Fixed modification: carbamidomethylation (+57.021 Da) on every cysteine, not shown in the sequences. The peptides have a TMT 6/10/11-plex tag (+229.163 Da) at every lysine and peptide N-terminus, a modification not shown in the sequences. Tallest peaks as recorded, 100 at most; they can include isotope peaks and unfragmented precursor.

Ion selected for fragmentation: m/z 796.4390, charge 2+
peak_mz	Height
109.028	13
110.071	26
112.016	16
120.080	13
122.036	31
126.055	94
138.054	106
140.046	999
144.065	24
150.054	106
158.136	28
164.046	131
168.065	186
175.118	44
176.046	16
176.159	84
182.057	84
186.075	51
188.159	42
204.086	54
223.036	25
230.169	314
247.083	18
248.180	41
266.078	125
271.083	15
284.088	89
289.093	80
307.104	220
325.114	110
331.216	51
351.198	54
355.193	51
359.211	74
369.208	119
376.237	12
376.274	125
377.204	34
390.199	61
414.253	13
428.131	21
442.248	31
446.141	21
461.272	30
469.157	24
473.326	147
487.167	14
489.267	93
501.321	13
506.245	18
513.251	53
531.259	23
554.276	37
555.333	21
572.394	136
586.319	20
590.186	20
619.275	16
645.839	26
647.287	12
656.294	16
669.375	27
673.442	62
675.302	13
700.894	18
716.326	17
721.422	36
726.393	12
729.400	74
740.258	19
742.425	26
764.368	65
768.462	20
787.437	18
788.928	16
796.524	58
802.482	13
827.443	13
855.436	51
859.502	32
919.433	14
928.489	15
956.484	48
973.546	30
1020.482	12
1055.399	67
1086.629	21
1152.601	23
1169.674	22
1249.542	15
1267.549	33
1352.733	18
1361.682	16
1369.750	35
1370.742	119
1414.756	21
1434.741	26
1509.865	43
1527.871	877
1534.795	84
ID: EM(+15.99)LNGETPVK
ID confidence: high, 90%
Modified residues: oxidation on M2 | Error: -3.7 ppm | Bond coverage: 8 of 9 | Order not fixed by the main ion series: P8-V9
Matched peaks:
- intact tag, 230.169
- a1, 331.216
- b1, 359.211
- y1, 376.274
- b2-CH4SO, 442.248
- b2, 506.245
- b3-CH4SO, 555.333
- y3, 572.394
- b4-CH4SO, 669.375
- y4, 673.442
- b5-CH4SO, 726.393
- precursor-H2O(2+), 787.437
- y5, 802.482
- b6-CH4SO, 855.436
- y6, 859.502
- b6, 919.433
- b7-CH4SO, 956.484
- y7, 973.546
- b7, 1020.482
- y8, 1086.629
- b9-CH4SO, 1152.601

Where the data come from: Taxonomy: Nematostella vectensis. Experimental condition: material: decellularized mesoglea (extracellular matrix). Digestion: trypsin. Analysis was carried out on Q Exactive.